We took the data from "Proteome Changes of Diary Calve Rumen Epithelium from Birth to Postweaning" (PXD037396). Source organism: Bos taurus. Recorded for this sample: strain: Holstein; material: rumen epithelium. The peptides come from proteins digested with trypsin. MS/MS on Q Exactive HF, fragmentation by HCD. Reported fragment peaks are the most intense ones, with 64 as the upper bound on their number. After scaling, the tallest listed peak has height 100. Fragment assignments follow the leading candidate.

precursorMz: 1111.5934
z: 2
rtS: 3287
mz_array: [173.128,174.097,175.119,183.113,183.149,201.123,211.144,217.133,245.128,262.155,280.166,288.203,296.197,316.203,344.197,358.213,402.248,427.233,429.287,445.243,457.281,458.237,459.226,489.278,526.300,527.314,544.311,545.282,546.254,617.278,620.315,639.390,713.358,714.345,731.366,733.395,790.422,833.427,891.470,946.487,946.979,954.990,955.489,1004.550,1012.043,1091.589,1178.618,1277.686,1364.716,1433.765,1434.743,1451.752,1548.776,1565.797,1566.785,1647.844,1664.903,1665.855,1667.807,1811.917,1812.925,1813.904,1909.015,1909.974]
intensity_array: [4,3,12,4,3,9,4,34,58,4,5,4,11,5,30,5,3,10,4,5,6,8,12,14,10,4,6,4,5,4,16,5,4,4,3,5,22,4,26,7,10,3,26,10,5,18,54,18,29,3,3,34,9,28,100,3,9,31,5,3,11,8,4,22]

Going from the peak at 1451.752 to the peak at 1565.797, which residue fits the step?
Taking the difference yields 114.045, in agreement with asparagine (N), residue mass 114.043.

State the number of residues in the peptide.
21 residues long.

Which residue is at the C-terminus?
R (arginine).

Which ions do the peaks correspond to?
{"y1": 175.119, "y2": 288.203, "y3": 402.248, "y4": 489.278, "y5": 620.315, "y6": 733.395, "y7": 790.422, "y8": 891.470, "y9": 1004.550, "y10": 1091.589, "y11": 1178.618, "y12": 1277.686, "y13": 1364.716, "y14": 1451.752, "y15": 1565.797, "y17": 1811.917, "y18^2+": 954.990, "b2": 201.123, "y15-17": 1548.776, "y16-17": 1647.844, "y18-17^2+": 946.487, "b2-18": 183.113, "b3-18": 296.197, "b6-18": 639.390, "a2": 173.128, "int(LP-28)": 183.149, "int(LP)": 211.144, "int(PF-28)": 217.133, "int(PF)": 245.128, "int(PFV)": 344.197, "int(LPF)": 358.213, "int(SLPF)": 445.243, "int(LPFV)": 457.281, "int(PFVN)": 458.237}

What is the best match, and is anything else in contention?
ISLPFVNSSVSSLTGLMSNIR, probability 99%